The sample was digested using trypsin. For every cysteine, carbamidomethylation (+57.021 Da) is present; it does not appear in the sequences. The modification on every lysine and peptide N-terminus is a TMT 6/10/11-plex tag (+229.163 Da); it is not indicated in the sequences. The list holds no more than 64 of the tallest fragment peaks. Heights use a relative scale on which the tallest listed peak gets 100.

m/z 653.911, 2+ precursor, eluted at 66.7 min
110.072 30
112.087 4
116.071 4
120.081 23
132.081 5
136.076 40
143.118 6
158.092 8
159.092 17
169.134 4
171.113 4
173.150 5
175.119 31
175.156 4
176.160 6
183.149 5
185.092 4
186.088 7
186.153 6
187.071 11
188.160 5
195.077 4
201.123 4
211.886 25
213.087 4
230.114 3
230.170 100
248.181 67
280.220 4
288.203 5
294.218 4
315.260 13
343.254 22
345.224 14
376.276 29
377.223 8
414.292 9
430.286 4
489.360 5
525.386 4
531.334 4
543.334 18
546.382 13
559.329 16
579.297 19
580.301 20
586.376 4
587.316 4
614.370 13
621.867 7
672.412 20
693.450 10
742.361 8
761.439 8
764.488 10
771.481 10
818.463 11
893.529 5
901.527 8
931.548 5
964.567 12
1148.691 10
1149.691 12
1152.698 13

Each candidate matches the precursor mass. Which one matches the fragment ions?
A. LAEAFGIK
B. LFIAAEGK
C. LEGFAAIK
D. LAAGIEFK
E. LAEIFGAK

Candidate A. b and y ions that find a matching peak: 14 for A, 4 for B, 6 for C, 6 for D and 8 for E.

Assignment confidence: high, 99%
Annotated peaks: 376.276 [y1]; 489.360 [y2]; 546.382 [y3]; 693.450 [y4]; 764.488 [y5]; 893.529 [y6]; 964.567 [y7]; 343.254 [b1]; 414.292 [b2]; 543.334 [b3]; 614.370 [b4]; 761.439 [b5]; 818.463 [b6]; 931.548 [b7]; 315.260 [a1]; 586.376 [a4]; 120.081 [imm. F]; 230.170 [tag ion]